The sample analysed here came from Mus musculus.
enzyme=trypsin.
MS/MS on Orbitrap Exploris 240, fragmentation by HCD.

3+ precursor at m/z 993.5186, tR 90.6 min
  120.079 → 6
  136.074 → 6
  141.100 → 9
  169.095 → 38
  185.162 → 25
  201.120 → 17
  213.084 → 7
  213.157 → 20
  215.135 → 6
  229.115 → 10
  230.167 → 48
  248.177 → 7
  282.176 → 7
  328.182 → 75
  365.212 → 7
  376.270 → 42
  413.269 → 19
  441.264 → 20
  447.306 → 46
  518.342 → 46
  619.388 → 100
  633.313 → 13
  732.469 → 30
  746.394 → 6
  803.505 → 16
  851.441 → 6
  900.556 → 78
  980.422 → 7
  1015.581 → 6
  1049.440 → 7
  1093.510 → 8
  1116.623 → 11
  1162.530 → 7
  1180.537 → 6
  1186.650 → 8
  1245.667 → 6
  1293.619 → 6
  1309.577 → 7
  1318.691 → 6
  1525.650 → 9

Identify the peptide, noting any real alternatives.
#1 LVDIIC[+57.0215]DK[+229.1629]MSESLETDPAITAAK[+229.1629] | 0.99

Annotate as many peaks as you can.
  619.388 y_4
  900.556 y_7
  328.182 b_3
  230.167 tag ion
  518.342 y_3
  447.306 y_2
  376.270 y_1
  169.095 internal-PA
  732.469 y_5
  185.162 a_2
  213.157 b_2
  441.264 b_4
  413.269 a_4
  201.120 internal-SL
  803.505 y_6
  633.313 internal-C[+57.0215]DK[+229.1629]
  1116.623 y_9
  229.115 internal-DI
  141.100 internal-PA-CO
  1186.650 b_8
  213.084 internal-DP
  282.176 internal-PAI
  1015.581 y_8
  1245.667 y_10
  215.135 internal-IT
  1293.619 b_22-NH3 2+
  746.394 internal-IC[+57.0215]DK[+229.1629]

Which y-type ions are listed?
y1, y2, y3, y4, y5, y6, y7, y8, y9 and y10.

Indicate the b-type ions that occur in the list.
b2, b3, b4 and b8.

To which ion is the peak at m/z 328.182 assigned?
m/z 328.182 corresponds to b_3, i.e. the first 3 residues (LVD), charge 1+.